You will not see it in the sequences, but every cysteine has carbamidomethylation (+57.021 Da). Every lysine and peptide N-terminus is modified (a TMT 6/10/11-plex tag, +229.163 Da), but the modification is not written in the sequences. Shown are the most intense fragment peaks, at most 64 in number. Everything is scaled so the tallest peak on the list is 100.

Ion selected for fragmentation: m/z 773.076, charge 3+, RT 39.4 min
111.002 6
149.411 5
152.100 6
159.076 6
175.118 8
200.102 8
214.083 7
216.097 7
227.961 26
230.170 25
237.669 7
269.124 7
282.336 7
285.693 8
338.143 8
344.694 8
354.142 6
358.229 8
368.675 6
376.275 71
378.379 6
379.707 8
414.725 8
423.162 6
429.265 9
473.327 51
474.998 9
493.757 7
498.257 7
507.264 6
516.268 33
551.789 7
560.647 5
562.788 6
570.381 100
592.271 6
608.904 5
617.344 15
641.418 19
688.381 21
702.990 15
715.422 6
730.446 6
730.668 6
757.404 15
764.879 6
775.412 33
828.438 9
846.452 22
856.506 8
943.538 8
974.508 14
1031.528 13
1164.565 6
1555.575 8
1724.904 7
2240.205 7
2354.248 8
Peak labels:
376.28	y1 +K
473.33	y2 +P
570.38	y3 +P
285.69	y3^2
641.42	y4 +A
856.51	y7 +SGA
943.54	y8 +S
358.23	b2 +GA
429.27	b3 +A
617.34	b5 +ST
688.38	b6 +A
775.41	b7 +S
846.45	b8 +A
974.51	b9 +Q
1031.53	b10 +G
757.40	b7-H2O
828.44	b8-H2O
159.08	internal AS
200.10	internal AQ
216.10	internal GSA
230.17	whole tag
Proposed peptide: GAASTASAQGAGGSASSGAAPPK (near certain, 99%)
Chemical formula: C90[13C]8H163N27[15N]2O35
Monoisotopic mass: 2316.2075 Da
Intensity explained: 61%
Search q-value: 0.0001
Precursor neutral mass: 2316.206 Da

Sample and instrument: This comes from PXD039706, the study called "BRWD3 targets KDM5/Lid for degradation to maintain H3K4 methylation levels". Species: Drosophila melanogaster. The protease here was trypsin. MS2 spectra: HCD, acquired on Orbitrap Fusion.